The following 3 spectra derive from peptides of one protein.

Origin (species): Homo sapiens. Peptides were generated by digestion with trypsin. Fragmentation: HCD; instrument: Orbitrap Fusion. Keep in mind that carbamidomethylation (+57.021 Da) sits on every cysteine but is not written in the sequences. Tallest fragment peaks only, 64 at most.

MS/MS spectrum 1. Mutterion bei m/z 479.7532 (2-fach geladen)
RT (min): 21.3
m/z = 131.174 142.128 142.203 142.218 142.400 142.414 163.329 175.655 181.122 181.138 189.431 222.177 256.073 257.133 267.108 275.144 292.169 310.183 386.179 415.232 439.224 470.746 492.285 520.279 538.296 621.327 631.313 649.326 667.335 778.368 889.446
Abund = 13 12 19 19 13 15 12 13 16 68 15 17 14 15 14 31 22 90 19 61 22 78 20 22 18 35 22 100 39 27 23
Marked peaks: 181.14 is y1 +R(+6); 310.18 is y2 +E; 439.22 is y3 +E; 538.30 is y4 +V; 667.34 is y5 +E; 415.23 is y6^2 +R(+6); 292.17 is b2 +ER(+6); 520.28 is b4 +EV; 649.33 is b5 +E; 778.37 is b6 +E; 275.14 is b2-17; 631.31 is b5-18; 492.29 is a4; 621.33 is a5; 470.75 is precursor-18^2
Potential peptides:
  ER(+6)EVEER(+6)	almost certain

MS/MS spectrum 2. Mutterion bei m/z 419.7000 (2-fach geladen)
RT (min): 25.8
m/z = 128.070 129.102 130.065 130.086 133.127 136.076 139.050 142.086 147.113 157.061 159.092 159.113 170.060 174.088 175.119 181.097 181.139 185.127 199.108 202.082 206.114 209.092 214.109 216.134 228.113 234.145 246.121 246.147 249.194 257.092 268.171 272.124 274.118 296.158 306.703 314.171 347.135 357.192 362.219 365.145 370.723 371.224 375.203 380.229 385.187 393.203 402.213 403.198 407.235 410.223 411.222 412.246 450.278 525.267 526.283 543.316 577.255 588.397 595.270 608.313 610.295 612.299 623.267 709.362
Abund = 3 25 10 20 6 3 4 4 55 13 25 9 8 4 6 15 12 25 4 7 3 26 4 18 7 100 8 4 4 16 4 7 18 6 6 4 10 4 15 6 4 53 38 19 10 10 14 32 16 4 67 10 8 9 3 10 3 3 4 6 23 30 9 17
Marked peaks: 185.13 is y1 +R(+10); 314.17 is y2 +E; 411.22 is y3 +P; 525.27 is y4 +N; 612.30 is y5 +S; 709.36 is y6 +P; 296.16 is y2-18; 595.27 is y5-17; 209.09 is b2-18; 199.11 is a2
Potential peptides:
  EPSNPER(+10)	almost certain

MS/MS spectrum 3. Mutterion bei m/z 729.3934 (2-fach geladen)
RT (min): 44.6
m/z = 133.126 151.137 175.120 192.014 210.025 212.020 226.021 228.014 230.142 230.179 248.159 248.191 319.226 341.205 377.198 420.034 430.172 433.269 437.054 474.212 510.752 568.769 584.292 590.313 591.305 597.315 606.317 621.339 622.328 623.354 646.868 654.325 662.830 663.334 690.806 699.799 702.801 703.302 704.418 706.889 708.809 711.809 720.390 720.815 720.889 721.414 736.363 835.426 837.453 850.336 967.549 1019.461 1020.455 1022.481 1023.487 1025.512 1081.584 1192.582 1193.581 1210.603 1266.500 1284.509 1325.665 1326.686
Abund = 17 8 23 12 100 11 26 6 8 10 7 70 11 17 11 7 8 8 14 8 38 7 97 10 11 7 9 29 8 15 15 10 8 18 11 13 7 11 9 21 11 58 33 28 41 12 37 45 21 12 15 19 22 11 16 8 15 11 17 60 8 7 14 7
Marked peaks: 151.14 is y1 +K(+4); 248.19 is y2 +P; 319.23 is y3 +A; 433.27 is y4 +N; 621.34 is y6 +GM; 736.36 is y7 +D; 835.43 is y8 +V; 967.55 is y9 +K(+4); 1081.58 is y10 +N; 1325.67 is y12 +DE; 663.33 is y12^2; 377.20 is b3 +K(+4)DE; 623.35 is b5 +NK(+4); 837.45 is b7 +VD; 1025.51 is b9 +GM; 1210.60 is b11 +NA; 654.33 is b12^2 +P; 133.13 is y1-18; 230.18 is y2-18; 597.32 is y11-17^2; 230.14 is b2-18; 474.21 is b4-17; 704.42 is b6-18; 1192.58 is b11-18; 1193.58 is b11-17; 720.39 is precursor-18^2; 720.89 is precursor-17^2
Potential peptides:
  K(+4)DENK(+4)VDGMNAPK(+4)	almost certain

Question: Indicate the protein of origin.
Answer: Eukaryotic translation initiation factor 4B (EIF4B, P23588).

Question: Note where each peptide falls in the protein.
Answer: EPSNPER (129-135), EREVEER (373-379), KDENKVDGMNAPK (525-537).

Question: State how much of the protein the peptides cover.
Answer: The covered part amounts to 27 of 611 residues (4%).